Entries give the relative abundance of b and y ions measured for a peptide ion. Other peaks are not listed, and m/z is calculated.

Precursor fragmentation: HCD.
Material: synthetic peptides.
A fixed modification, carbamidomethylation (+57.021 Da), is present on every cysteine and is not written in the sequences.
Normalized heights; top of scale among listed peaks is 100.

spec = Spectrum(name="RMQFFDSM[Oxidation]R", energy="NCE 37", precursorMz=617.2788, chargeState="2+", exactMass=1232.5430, MZ=[175.1190,288.1489,409.1864,416.2075,563.2759,710.3443,825.3712,912.4033], y=[58,3,13,10,16,13,100,16], ion=["y1","b2","y3","b3","b4","b5","b6","b7"])

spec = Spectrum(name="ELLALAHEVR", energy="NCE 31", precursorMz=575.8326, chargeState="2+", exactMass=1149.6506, MZ=[175.1190,243.1339,274.1874,306.1666,356.2180,362.7086,398.2272,403.2299,427.2551,454.7693,511.3113,540.2889,611.3260,724.4100,748.4352,795.4471,877.4778,908.5312,976.5462], y=[28,80,30,6,33,19,43,13,27,63,17,54,100,78,4,89,5,54,2], ion=["y1","b2","y2","y5^2","b3","y6^2","y7^2","y3","b4","y8^2","y9^2","y4","y5","y6","b7","y7","b8","y8","b9"])

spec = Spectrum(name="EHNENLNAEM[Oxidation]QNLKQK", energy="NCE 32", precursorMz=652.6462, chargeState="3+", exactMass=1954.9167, MZ=[147.1128,267.1088,275.1714,381.1517,403.2664,453.2473,461.7043,510.1943,516.3504,553.2872,610.3086,624.2372,630.3933,723.8721,737.3213,758.4519,788.3934,845.4149,851.3642,905.4873,922.4013,1034.5299,1051.4440,1105.5670,1219.6100], y=[70,100,60,30,50,35,15,20,25,30,30,60,40,40,65,40,35,75,45,45,35,40,25,25,15], ion=["y1","b2","y2","b3","y3","y7^2","b8^2","b4","y4","y9^2","y10^2","b5","y5","y12^2","b6","y6","y13^2","y14^2","b7","y7","b8","y8","b9","y9","y10"])

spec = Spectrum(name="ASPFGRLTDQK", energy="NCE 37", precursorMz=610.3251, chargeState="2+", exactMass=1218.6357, MZ=[147.1128,159.0764,256.1292,275.1714,390.1983,482.7642,491.2460,531.2905,574.8066,604.3301,616.3202,729.4042,760.4312,817.4526,830.4519,945.4789,964.5211,1061.5739,1073.5375,1148.6058], y=[41,26,2,43,7,5,7,100,22,3,9,2,3,41,4,93,45,53,9,2], ion=["y1","b2","b3","y2","y3","y8^2","y4","y9^2","y10^2","y5","b6","b7","y6","y7","b8","b9","y8","y9","b10","y10"])

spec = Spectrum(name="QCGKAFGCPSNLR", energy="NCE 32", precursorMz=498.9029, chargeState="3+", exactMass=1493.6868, MZ=[175.1190,288.2030,289.0965,293.6690,373.6843,375.1736,402.2459,489.2780,586.3307,603.8060,683.8214,746.3614,749.3399,803.3829,950.4512,1021.4884], y=[13,2,3,25,3,6,6,23,100,6,5,6,5,12,5,4], ion=["y1","y2","b2","y5^2","y6^2","b7^2","y3","y4","y5","y11^2","y12^2","y6","b7","y7","y8","y9"])

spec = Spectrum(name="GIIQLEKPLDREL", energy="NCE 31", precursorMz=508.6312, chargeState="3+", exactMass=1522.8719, MZ=[132.1019,171.1128,284.1969,371.7083,412.2554,417.2456,435.7558,500.2771,525.3395,532.2725,556.8192,620.8484,645.3566,677.3904,696.8959,742.4094,870.5043,999.5469,1112.6310], y=[46,32,18,25,23,16,21,12,4,12,45,64,20,34,7,100,18,16,9], ion=["y1","b2","b3","y6^2","b4","y3","y7^2","y8^2","b5","y4","y9^2","y10^2","y5","y11^2","b12^2","y6","y7","y8","y9"])

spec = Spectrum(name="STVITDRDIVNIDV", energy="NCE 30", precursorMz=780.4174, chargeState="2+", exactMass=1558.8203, MZ=[118.0863,189.0870,233.1132,288.1554,346.1973,401.2395,444.7247,460.2402,501.2667,502.2871,550.8010,559.3086,607.8224,664.3644,686.3776,773.4152,888.4421,943.5208,1001.5262,1058.5476,1100.5946,1159.5953,1214.6376,1272.6794,1327.7216,1371.7478,1442.7485], y=[6,19,34,26,13,10,6,6,9,4,7,2,10,16,2,5,27,3,60,5,88,19,100,12,13,3,6], ion=["y1","b2","y2","b3","y3","b4","b8^2","y4","b9^2","b5","b10^2","y5","b11^2","b12^2","y12^2","b7","b8","y8","b9","y9","b10","y10","b11","y11","b12","y12","b13"])

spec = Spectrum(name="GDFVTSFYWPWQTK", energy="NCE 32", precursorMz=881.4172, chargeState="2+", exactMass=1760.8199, MZ=[147.1128,173.0557,248.1605,320.1241,376.2191,419.1925,520.2402,562.2984,659.3511,845.4304,1008.4938,1155.5621,1242.5942,1343.6418,1442.7103], y=[4,2,9,38,13,4,3,10,100,29,18,11,15,24,2], ion=["y1","b2","y2","b3","y3","b4","b5","y4","y5","y6","y7","y8","y9","y10","y11"])

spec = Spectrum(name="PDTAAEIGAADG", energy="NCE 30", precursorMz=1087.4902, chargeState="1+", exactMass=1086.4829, MZ=[213.0870,314.1347,385.1718,390.1619,456.2089,503.2460,585.2515,632.2886,698.3356,755.3570,826.3941,897.4312,1012.4582], y=[12,37,31,3,39,8,100,3,28,12,15,9,4], ion=["b2","b3","b4","y5","b5","y6","b6","y7","b7","b8","b9","b10","b11"])

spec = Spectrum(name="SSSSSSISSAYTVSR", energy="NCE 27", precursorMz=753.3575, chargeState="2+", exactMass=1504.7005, MZ=[175.0713,175.1190,262.1034,262.1510,349.1354,361.2194,436.1674,462.2671,523.1995,579.2935,625.3304,636.2835,666.3255,696.3675,723.3156,783.3995,870.4316,983.5156,1070.5476,1157.5797,1244.6117,1331.6438], y=[7,2,3,8,4,4,3,10,3,1,14,4,3,13,1,29,100,29,32,26,10,4], ion=["b2","y1","b3","y2","b4","y3","b5","y4","b6","y11^2","y5","b7","y13^2","y6","b8","y7","y8","y9","y10","y11","y12","y13"])

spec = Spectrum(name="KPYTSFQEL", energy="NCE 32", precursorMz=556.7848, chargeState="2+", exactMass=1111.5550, MZ=[132.1019,226.1550,261.1445,362.6869,389.2183,426.7162,490.2660,491.2375,577.2980,623.3035,724.3665,852.4250,981.4677], y=[70,16,7,2,17,3,16,3,55,1,100,78,41], ion=["y1","b2","y2","b6^2","b3","b7^2","b4","b8^2","b5","y5","b6","b7","b8"])

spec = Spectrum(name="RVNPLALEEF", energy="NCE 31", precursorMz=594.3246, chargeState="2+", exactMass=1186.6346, MZ=[166.0863,256.1768,290.6819,295.1288,326.2005,370.2197,382.7425,424.1714,447.2638,467.2725,537.2555,580.3566,651.3937,764.4777,818.4294,893.5203,1022.5629], y=[70,2,12,14,27,21,10,5,5,2,3,33,100,71,2,82,39], ion=["y1","b2","b5^2","y2","b6^2","b3","b7^2","y3","b8^2","b4","y4","b5","b6","b7","y7","b8","b9"])

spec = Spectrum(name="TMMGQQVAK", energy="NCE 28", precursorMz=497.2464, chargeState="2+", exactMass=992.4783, MZ=[147.1128,218.1499,233.0954,317.2183,381.2024,445.2769,446.7226,573.3355,630.3569,761.3975,892.4379], y=[5,4,27,3,5,3,3,3,41,100,5], ion=["y1","y2","b2","y3","y7^2","y4","y8^2","y5","y6","y7","y8"])